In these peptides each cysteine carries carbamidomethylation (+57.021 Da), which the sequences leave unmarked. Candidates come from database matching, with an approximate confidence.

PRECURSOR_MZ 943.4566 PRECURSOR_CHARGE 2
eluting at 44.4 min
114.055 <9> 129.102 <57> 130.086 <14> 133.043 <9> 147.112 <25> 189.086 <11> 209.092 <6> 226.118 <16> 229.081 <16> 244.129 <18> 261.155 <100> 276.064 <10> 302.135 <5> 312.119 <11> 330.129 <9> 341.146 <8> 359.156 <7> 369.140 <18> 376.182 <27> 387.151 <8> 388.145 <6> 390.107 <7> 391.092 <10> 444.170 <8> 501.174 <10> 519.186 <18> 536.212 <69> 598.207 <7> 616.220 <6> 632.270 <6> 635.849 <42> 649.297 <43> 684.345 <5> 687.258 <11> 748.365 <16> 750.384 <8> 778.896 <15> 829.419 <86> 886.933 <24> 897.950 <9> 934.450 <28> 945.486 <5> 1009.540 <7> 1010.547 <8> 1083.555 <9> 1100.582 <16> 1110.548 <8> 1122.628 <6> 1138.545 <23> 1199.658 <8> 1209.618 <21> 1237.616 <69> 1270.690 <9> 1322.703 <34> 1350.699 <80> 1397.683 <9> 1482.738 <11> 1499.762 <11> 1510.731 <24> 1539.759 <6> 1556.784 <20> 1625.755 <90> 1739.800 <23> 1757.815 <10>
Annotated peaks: b(1) 114.055; y(1)-H2O 129.102; y(1)-NH3 130.086; immonium C(cam) 133.043; y(1) 147.112; b(2) 229.081; y(2)-NH3 244.129; y(2) 261.155; int CD 276.064; a(3) 302.135; b(3)-H2O 312.119; b(3) 330.129; y(3)-NH3 359.156; b(4)-H2O 369.140; y(3) 376.182; b(4) 387.151; int CDN 390.107; b(5) 444.170; y(4)-NH3 519.186; y(4) 536.212; b(7)-H2O 598.207; b(7) 616.220; y(5)-NH3 632.270; y(11)(2+) 635.849; y(5) 649.297; b(8) 687.258; y(6) 748.365; y(14)(2+) 750.384; y(15)(2+) 778.896; y(16)(2+) 829.419; y(17)(2+) 886.933; p-H2O(2+) 934.450; y(9)-NH3 1083.555; y(9) 1100.582; a(12) 1110.548; b(12) 1138.545; y(10) 1199.658; a(13) 1209.618; b(13) 1237.616; y(11) 1270.690; a(14) 1322.703; b(14) 1350.699; y(14)-NH3 1482.738; y(14) 1499.762; b(15) 1510.731; y(15)-NH3 1539.759; y(15) 1556.784; b(16) 1625.755; b(17) 1739.800
Rank 1: [+42.0106]-ADTGGGDAVRPVVICDNK - 0.99
Mods: acetylation on the N-terminus; Formula: C77H128N24O29S; Monoisotopic mass: 1884.9000 Da; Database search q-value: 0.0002; Neutral mass: 1884.899 Da

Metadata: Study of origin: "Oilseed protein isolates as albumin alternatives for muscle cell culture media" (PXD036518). The sample: organism: Glycine max; material: soybean protein isolate; extract: alkaline extraction, acid precipitation, soluble at pH 7.2, ultrafiltration 3 kDa. The enzyme used for digestion was trypsin. Measured on Orbitrap Exploris 480 (HCD).